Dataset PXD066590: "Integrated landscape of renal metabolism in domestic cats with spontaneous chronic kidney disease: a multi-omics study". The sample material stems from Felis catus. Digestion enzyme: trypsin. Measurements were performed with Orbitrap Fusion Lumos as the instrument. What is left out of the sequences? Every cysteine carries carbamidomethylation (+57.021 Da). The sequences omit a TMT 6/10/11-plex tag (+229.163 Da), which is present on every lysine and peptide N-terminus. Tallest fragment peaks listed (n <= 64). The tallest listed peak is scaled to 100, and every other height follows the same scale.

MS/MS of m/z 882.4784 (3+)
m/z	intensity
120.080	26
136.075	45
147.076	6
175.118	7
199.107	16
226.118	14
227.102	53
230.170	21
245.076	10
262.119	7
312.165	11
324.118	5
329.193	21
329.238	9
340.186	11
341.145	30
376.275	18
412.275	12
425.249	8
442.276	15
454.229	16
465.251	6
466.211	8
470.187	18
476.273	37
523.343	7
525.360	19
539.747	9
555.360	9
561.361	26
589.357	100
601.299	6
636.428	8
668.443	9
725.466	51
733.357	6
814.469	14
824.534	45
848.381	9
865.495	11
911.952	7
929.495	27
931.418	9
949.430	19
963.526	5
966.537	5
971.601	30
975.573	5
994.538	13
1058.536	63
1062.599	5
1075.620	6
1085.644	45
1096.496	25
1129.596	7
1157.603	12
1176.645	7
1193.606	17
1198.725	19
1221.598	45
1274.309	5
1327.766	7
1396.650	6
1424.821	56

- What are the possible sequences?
  VM(ox)IPQDEYPEINFVGLLIGPR
Posterior probability: 99%

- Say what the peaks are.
  * 120.080 = F immonium
* 136.075 = Y immonium
* 175.118 = y(1)
* 199.107 = int. PE-CO
* 226.118 = int. PQ
* 227.102 = int. PE
* 230.170 = whole tag
* 245.076 = int. DE
* 262.119 = int. NF
* 312.165 = y(3)-NH3
* 329.193 = y(3)
* 329.238 = b(1)
* 340.186 = int. PEI
* 341.145 = int. PQD
* 412.275 = b(2)-CH4SO
* 425.249 = y(4)-NH3
* 442.276 = y(4)
* 454.229 = int. IPQD
* 470.187 = int. PQDE
* 476.273 = b(2)
* 525.360 = b(3)-CH4SO
* 555.360 = y(5)
* 561.361 = a(3)
* 589.357 = b(3)
* 601.299 = int. PEINF
* 668.443 = y(6)
* 725.466 = y(7)
* 814.469 = b(5)
* 824.534 = y(8)
* 865.495 = b(6)-CH4SO
* 929.495 = b(6)
* 971.601 = y(9)
* 994.538 = b(7)-CH4SO
* 1058.536 = b(7)
* 1085.644 = y(10)
* 1157.603 = b(8)-CH4SO
* 1193.606 = a(8)
* 1198.725 = y(11)
* 1221.598 = b(8)
* 1327.766 = y(12)
* 1424.821 = y(13)

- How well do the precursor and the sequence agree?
  Calculated m/z: 882.4785; error: -0.1 ppm.

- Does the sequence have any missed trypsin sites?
  The peptide contains none.

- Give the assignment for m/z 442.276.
  It is y(4) at m/z 442.276: the last 4 residues (IGPR), charge 1+.

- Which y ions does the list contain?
  y1, y3, y4, y5, y6, y7, y8, y9, y10, y11, y12 and y13.